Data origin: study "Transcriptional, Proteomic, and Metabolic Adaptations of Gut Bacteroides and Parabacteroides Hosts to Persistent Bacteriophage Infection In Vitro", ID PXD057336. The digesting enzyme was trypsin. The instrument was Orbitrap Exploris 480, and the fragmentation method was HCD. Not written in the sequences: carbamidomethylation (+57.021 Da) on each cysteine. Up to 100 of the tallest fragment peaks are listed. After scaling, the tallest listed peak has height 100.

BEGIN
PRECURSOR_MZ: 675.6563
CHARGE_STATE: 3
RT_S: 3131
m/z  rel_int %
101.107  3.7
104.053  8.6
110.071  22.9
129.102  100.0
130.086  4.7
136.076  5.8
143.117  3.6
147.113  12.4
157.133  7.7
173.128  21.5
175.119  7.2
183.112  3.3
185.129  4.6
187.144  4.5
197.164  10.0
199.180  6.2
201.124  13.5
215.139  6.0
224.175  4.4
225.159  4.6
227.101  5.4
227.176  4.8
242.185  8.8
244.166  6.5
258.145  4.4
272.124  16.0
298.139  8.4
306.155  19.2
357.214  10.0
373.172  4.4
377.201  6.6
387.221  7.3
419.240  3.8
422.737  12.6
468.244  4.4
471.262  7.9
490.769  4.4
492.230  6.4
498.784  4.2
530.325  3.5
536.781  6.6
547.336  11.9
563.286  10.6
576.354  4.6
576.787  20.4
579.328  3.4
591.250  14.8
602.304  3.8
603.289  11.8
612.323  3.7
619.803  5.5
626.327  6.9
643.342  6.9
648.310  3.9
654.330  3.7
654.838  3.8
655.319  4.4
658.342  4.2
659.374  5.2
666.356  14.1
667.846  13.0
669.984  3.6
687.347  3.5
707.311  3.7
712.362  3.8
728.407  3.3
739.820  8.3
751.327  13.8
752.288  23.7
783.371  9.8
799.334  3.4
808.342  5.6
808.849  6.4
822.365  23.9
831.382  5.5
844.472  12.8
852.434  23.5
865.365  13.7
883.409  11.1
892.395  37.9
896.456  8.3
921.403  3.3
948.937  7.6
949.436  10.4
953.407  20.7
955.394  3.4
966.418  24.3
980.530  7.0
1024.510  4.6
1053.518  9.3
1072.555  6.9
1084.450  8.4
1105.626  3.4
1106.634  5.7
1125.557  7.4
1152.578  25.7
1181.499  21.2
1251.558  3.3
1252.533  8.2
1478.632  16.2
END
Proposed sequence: KLPAHPEAPMMACVDTEK
Estimated confidence: confident
Calculated monoisotopic mass: 2023.9529 Da
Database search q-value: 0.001
Measured neutral mass: 2023.947 Da
Order not fixed by the main ion series: P3-A4, P6-E7, C13-V14, T16-E17
Fragment matches:
147.113	y1
377.201	y3
492.230	y4
751.327	y6
822.365	y7
953.407	y8
1084.450	y9
1181.499	y10
591.250	y10^2
1252.533	y11
1478.632	y13
739.820	y13^2
808.342	y14^2
892.395	y16^2
948.937	y17^2
242.185	b2
547.336	b5
387.221	b7^2
844.472	b8
422.737	b8^2
471.262	b9^2
1072.555	b10
536.781	b10^2
602.304	b11^2
129.102	y1-H2O
130.086	y1-NH3
258.145	y2-H2O
799.334	y14-H2O^2
224.175	b2-H2O
225.159	b2-NH3
101.107	a1
669.984	precursor-NH3^3
298.139	int(PEA)
306.155	int(PAH)
419.240	int(LPAH)
603.289	int(PAHPEA)
104.053	imm(M)
110.071	imm(H)
808.849	y14^2 iso1
949.436	y17^2 iso1